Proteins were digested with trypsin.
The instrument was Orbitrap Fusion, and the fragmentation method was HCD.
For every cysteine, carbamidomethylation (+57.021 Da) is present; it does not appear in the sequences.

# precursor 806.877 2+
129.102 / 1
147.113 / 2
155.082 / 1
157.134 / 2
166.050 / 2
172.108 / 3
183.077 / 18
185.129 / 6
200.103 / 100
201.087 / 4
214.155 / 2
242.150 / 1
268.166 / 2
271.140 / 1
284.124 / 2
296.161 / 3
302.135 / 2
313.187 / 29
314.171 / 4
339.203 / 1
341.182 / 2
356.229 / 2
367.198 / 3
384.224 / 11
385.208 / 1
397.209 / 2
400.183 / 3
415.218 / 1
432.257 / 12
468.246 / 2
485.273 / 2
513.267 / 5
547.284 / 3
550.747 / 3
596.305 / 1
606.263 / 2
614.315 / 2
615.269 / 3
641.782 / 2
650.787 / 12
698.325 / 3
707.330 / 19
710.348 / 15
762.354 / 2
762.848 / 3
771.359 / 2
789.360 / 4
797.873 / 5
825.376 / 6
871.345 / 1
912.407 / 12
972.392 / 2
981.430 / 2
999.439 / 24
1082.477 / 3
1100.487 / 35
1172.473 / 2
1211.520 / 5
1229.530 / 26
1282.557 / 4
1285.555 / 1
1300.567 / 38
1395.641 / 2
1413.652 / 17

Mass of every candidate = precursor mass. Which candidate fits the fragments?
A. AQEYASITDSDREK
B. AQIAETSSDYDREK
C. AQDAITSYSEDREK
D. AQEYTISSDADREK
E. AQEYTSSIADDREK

Candidate B, AQIAETSSDYDREK. The counts of b and y ions that match are 7 for A, 21 for B, 7 for C, 7 for D and 7 for E.

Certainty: almost certain
Fragment matches: 129.102: y1-H2O, 147.113: y1, 157.134: IA-CO internal, 172.108: a2, 183.077: b2-NH3, 185.129: IA internal, 200.103: b2, 201.087: AE internal, 214.155: QI-CO internal, 242.150: QI internal, 284.124: AET-H2O internal, 296.161: b3-NH3, 302.135: AET internal, 313.187: b3, 314.171: IAE internal, 356.229: a4, 367.198: b4-NH3, 384.224: b4, 415.218: IAET internal, 432.257: y3, 485.273: a5, 513.267: b5, 547.284: y4, 550.747: y9++, 596.305: b6-H2O, 606.263: y10-H2O++, 614.315: b6, 615.269: y10++, 641.782: y11-H2O++, 650.787: y11++, 698.325: y12-H2O++, 707.330: y12++, 710.348: y5, 762.354: y13-H2O++, 762.848: y13-NH3++, 771.359: y13++, 797.873: precursor-H2O++, 825.376: y6, 912.407: y7, 981.430: y8-H2O, 999.439: y8, 1082.477: y9-H2O, 1100.487: y9, 1211.520: y10-H2O, 1229.530: y10, 1282.557: y11-H2O, 1300.567: y11, 1395.641: y12-H2O, 1413.652: y12